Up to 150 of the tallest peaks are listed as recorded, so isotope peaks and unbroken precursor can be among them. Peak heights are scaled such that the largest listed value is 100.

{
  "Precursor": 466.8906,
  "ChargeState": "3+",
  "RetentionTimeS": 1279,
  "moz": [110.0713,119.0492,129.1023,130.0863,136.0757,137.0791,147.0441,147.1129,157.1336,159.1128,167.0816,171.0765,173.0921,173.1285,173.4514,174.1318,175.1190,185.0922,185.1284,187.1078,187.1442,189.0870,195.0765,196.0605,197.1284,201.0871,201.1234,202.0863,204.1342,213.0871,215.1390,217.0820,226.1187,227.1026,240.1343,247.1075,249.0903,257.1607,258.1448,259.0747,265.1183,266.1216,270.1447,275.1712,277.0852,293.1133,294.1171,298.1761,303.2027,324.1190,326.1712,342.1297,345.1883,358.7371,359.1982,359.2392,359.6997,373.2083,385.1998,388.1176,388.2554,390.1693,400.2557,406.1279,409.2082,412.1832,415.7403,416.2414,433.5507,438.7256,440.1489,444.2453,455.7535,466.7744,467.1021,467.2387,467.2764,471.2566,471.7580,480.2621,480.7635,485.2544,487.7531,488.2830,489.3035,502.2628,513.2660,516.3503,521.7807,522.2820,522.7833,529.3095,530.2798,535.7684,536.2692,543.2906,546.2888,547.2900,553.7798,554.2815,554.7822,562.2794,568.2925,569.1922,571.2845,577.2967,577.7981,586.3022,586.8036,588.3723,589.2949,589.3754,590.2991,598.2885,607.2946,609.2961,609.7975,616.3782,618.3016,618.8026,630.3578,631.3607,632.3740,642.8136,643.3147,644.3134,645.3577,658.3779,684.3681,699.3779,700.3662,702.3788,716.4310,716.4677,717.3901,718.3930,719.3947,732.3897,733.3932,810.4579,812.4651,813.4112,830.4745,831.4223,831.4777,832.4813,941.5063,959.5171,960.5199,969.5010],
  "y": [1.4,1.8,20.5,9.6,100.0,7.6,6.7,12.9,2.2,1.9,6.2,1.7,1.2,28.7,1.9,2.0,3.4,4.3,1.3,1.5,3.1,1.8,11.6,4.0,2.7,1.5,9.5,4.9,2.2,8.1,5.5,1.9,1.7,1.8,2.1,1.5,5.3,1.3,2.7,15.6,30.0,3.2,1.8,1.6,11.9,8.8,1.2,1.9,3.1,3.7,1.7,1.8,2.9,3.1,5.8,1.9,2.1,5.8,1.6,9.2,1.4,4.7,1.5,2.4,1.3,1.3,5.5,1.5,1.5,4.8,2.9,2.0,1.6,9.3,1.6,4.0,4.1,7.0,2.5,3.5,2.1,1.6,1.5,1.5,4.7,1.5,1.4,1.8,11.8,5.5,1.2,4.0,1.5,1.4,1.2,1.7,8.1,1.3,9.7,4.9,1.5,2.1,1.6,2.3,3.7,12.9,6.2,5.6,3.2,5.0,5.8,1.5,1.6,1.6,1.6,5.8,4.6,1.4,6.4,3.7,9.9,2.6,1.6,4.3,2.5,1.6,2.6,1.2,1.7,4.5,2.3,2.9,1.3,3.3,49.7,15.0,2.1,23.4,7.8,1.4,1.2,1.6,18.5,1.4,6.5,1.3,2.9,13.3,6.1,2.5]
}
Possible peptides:
#1 YEM[Oxidation]EISTRPEK (0.99)
Modifications: oxidation on M3
Formula: C59H95N15O22S
Calculated monoisotopic mass: 1397.6497 Da
Matched intensity: 66%
Backbone bonds with an ion: 9 of 10
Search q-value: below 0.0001
From protein: Threonine--tRNA ligase (thrS, A0AA86AK85)
Precursor neutral mass: 1397.650 Da
Residues the ladder does not order: P9-E10
Identified fragments:
ion	m/z
y1-H2O	129.1023
y1-NH3	130.0863
immonium Y	136.0757
immonium Y iso1	137.0791
y1	147.1129
internal-ST-H2O	171.0765
internal-IS-CO	173.1285
internal-IS-CO iso1	174.1318
y3 2+	187.1078
internal-ST	189.0870
internal-IS	201.1234
internal-PE	227.1026
internal-EM[Oxidation]-CO	249.0903
y2-H2O	258.1448
internal-EM[Oxidation]-H2O	259.0747
a2	265.1183
a2 iso1	266.1216
internal-EM[Oxidation]	277.0852
b2	293.1133
b2 iso1	294.1171
internal-STR	345.1883
y6 2+	359.1982
y6 2+ iso1	359.6997
y3	373.2083
internal-EM[Oxidation]E-H2O	388.1176
internal-M[Oxidation]EI	390.1693
internal-EM[Oxidation]E	406.1279
y7 2+	415.7403
y7 2+ iso1	416.2414
b3	440.1489
y8-H2O 2+	471.2566
y8-H2O 2+ iso1	471.7580
y8 2+	480.2621
y8 2+ iso1	480.7635
y9-CH4SO 2+	521.7807
y9-CH4SO 2+ iso1	522.2820
y9-CH4SO 2+ iso2	522.7833
y4	529.3095
y9 2+	553.7798
y9 2+ iso1	554.2815
y9 2+ iso2	554.7822
b4	569.1922
y10-CH4SO 2+	586.3022
y10-CH4SO 2+ iso1	586.8036
y10-H2O 2+	609.2961
y10-H2O 2+ iso1	609.7975
y10 2+	618.3016
y10 2+ iso1	618.8026
y5	630.3578
y5 iso1	631.3607
y6-H2O	699.3779
y6-NH3	700.3662
y6	717.3901
y6 iso1	718.3930
y6 iso2	719.3947
y7-H2O	812.4651
y7	830.4745
y7 iso1	831.4777
y7 iso2	832.4813
y8-H2O	941.5063
y8	959.5171
y8 iso1	960.5199

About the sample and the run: Organisms in this study: Sulfurospirillum multivorans and Sulfurospirillum cavolei NBRC 109482. Sample conditions: material: cells; extract: crude extract, short SDS gel cleanup. The peptides come from proteins digested with trypsin. Fragmentation was carried out by HCD, with Orbitrap Fusion as the instrument.